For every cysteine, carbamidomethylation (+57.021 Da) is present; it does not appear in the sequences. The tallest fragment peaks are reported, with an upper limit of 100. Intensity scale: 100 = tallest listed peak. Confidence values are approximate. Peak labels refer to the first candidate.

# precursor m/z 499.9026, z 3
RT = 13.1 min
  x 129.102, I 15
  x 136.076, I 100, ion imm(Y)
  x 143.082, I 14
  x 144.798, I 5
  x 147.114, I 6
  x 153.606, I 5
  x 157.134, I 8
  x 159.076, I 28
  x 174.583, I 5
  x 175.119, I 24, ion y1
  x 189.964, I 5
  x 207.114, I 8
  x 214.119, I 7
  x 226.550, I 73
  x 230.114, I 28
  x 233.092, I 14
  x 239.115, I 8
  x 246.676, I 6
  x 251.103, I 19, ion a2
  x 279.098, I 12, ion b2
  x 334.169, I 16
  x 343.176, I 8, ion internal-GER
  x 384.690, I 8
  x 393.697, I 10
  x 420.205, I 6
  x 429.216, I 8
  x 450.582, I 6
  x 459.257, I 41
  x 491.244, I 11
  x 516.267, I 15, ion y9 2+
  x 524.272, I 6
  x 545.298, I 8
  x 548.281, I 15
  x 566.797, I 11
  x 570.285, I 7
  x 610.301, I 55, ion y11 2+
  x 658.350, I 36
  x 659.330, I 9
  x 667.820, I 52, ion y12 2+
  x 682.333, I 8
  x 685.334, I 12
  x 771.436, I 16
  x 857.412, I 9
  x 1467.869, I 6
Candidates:
#1 YDSTSGGEREIQR	0.99
Modifications: none
Mass error: +0.3 ppm
Explained intensity: 37%
Bonds covered: 4 of 12
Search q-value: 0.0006
Observed mass: 1496.686 Da

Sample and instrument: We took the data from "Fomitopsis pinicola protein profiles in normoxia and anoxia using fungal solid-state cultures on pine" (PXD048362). The sample comes from Fomitopsis pinicola. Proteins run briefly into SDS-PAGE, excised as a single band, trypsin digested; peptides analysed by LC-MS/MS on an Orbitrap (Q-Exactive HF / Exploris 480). Proteolysis was carried out with trypsin. Acquired on Orbitrap Exploris 480.